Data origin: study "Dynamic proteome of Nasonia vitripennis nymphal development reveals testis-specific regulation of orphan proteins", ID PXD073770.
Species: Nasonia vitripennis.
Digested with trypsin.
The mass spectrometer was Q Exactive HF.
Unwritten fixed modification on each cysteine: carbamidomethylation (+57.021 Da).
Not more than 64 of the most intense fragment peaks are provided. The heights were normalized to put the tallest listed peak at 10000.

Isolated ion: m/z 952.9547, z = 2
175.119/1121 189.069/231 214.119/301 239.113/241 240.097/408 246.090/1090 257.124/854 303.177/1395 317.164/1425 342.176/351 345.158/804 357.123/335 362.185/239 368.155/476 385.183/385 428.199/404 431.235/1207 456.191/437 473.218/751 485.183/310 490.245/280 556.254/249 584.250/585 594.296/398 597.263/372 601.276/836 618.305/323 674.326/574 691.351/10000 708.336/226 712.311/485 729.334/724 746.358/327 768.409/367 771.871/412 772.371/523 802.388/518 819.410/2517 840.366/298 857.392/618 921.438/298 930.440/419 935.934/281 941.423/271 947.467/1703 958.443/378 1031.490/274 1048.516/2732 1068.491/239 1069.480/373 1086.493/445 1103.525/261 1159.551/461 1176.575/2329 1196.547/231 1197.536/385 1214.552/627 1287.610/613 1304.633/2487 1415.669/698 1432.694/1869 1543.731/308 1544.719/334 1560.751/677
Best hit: MGGVQQQQTQQPYQQR [very strong]
PTMs: none
Monoisotopic mass: 1903.8959 Da
Precursor mass error: -0.5 ppm
Matched intensity: 89%
Bond coverage: 14 of 15
Order taken from the database: M1-G2
Labelled peaks:
| m/z | ion |
|---|---|
| 175.119 | y1 |
| 189.069 | b2 |
| 214.119 | GGV internal |
| 246.090 | b3 |
| 257.124 | QQ internal |
| 303.177 | y2 |
| 317.164 | a4 |
| 342.176 | GGVQ internal |
| 345.158 | b4 |
| 385.183 | QQQ internal |
| 431.235 | y3 |
| 456.191 | b5-17 |
| 473.218 | b5 |
| 584.250 | b6-17 |
| 594.296 | y4 |
| 601.276 | b6 |
| 674.326 | y5-17 |
| 691.351 | y5 |
| 708.336 | y11-17^2+ |
| 712.311 | b7-17 |
| 729.334 | b7 |
| 771.871 | y12-18^2+ |
| 772.371 | y12-17^2+ |
| 802.388 | y6-17 |
| 819.410 | y6 |
| 840.366 | b8-17 |
| 857.392 | b8 |
| 930.440 | y7-17 |
| 947.467 | y7 |
| 958.443 | b9 |
| 1031.490 | y8-17 |
| 1048.516 | y8 |
| 1068.491 | b10-18 |
| 1069.480 | b10-17 |
| 1086.493 | b10 |
| 1159.551 | y9-17 |
| 1176.575 | y9 |
| 1196.547 | b11-18 |
| 1197.536 | b11-17 |
| 1214.552 | b11 |
| 1287.610 | y10-17 |
| 1304.633 | y10 |
| 1415.669 | y11-17 |
| 1432.694 | y11 |
| 1543.731 | y12-17 |
| 1560.751 | y12 |